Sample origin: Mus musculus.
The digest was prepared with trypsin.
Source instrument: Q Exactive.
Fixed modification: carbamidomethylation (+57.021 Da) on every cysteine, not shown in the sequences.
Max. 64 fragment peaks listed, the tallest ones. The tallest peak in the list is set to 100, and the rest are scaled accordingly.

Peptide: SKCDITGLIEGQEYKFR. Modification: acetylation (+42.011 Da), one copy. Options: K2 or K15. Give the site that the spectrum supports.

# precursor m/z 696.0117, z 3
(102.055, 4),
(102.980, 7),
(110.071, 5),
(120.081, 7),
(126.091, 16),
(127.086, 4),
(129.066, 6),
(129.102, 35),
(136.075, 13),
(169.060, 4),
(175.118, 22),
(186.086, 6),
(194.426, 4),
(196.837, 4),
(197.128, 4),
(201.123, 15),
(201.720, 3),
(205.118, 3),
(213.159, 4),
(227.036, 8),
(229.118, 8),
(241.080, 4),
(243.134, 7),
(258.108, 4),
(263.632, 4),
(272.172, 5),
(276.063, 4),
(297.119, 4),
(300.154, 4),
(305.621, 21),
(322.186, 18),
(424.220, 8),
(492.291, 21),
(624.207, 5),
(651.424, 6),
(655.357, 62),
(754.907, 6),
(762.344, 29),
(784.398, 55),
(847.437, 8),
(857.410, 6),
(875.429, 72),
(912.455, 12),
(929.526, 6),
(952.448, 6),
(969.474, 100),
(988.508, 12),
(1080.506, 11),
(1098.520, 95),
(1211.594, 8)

The modification must be on K15, not on K2, to fit b8 at 875.429, y7 at 969.474 and y8 at 1098.520. SKCDITGLIEGQEYK[+42.0106]FR, modified at K15.

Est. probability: 0.98
Interpreted peaks:
imm E: 102.055
imm F: 120.081
imm K(ac)-NH3: 126.091
imm Y: 136.075
y1: 175.118
internal GQ: 186.086
internal DI-CO: 201.123
internal DI: 229.118
internal IE: 243.134
internal QE: 258.108
internal CD: 276.063
internal IEG: 300.154
y2: 322.186
y3: 492.291
y4: 655.357
b7: 762.344
y5: 784.398
a8: 847.437
b8-H2O: 857.410
b8: 875.429
y6: 912.455
y7-NH3: 952.448
y7: 969.474
b9: 988.508
y8-H2O: 1080.506
y8: 1098.520
y9: 1211.594